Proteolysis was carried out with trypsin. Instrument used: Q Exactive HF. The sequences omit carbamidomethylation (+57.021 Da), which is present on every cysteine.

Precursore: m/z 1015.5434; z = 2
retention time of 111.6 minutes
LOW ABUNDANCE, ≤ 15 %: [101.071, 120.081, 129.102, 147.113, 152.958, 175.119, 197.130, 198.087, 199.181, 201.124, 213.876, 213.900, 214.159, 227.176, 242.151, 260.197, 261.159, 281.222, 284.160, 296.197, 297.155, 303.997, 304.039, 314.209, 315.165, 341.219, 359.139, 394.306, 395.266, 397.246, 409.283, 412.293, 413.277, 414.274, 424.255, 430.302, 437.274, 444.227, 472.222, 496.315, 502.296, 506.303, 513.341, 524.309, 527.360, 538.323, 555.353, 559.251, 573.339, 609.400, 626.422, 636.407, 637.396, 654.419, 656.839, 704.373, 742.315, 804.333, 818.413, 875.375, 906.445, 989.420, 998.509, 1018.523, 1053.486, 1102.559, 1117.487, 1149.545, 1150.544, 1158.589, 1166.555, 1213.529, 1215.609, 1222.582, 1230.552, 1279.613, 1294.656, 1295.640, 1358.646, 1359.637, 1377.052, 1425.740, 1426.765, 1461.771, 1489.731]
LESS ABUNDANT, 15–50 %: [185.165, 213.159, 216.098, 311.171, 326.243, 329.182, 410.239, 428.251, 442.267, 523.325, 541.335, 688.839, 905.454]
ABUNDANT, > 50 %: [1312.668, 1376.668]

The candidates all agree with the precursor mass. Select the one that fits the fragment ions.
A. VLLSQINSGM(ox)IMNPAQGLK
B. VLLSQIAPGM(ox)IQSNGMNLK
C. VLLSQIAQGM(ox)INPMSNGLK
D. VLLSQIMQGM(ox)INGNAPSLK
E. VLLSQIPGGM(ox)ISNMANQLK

Candidate E.

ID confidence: 99%
Peak assignments: 147.113: y1+ +K, 260.197: y2+ +L, 502.296: y4+ +NQ, 573.339: y5+ +A, 704.373: y6+ +M, 818.413: y7+ +N, 905.454: y8+ +S, 1018.523: y9+ +I, 1222.582: y11+ +GM(ox), 1279.613: y12+ +G, 1376.668: y13+ +P, 688.839: y13++, 1489.731: y14+ +I, 213.159: b2+ +VL, 326.243: b3+ +L, 413.277: b4+ +S, 541.335: b5+ +Q, 654.419: b6+ +I, 129.102: y1-H2O+, 1158.589: y11-CH4SO+, 1215.609: y12-CH4SO+, 1312.668: y13-CH4SO+, 1358.646: y13-H2O+, 1359.637: y13-NH3+, 656.839: y13-CH4SO++, 395.266: b4-H2O+, 523.325: b5-H2O+, 524.309: b5-NH3+, 636.407: b6-H2O+, 637.396: b6-NH3+, 185.165: a2+, 513.341: a5+, 626.422: a6+, 296.197: int(LLS-H2O), 297.155: int(ISN-H2O), 311.171: int(LSQ-H2O), 314.209: int(LLS), 315.165: int(ISN), 329.182: int(LSQ), 359.139: int(PGGM(ox)), 442.267: int(LLSQ), 472.222: int(PGGM(ox)I), 559.251: int(PGGM(ox)IS), 101.071: immonium Q